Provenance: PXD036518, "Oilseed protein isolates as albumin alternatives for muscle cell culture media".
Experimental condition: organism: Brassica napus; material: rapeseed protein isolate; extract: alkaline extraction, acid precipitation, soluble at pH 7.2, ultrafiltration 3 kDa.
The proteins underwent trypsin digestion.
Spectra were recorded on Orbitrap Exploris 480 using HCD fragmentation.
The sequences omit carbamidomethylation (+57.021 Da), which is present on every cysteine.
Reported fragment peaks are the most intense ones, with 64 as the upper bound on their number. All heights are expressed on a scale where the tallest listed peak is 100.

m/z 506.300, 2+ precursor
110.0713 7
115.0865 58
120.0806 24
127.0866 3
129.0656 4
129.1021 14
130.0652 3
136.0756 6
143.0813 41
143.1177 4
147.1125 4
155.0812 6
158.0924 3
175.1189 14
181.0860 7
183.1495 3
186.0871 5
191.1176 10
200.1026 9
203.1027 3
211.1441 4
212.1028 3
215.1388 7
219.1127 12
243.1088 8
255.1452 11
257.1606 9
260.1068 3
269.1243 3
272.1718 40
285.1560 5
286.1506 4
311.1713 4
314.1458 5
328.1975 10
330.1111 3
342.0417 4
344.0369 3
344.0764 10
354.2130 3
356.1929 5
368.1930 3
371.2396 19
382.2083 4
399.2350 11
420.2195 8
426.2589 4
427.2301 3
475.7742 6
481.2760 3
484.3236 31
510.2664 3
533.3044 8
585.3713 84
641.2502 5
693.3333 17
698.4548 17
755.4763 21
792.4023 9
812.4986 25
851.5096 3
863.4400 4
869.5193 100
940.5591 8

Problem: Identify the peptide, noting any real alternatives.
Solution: AAGGGLTLVPR
ID confidence: 99%

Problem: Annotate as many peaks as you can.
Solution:
175.1189  y1
272.1718  y2
371.2396  y3
484.3236  y4
585.3713  y5
698.4548  y6
755.4763  y7
812.4986  y8
869.5193  y9
940.5591  y10
143.0813  b2
200.1026  b3
314.1458  b5
427.2301  b6
158.0924  y1-NH3
255.1452  y2-NH3
354.2130  y3-NH3
851.5096  y9-H2O
426.2589  y9-H2O^2+
510.2664  b7-H2O
115.0865  a2
286.1506  a5
399.2350  a6
129.0656  internal AG
186.0871  internal AGG
215.1388  internal LT
243.1088  internal AGGG
285.1560  internal GGGL

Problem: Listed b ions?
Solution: b2, b3, b5 and b6.

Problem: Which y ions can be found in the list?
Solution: y1, y2, y3, y4, y5, y6, y7, y8, y9 and y10.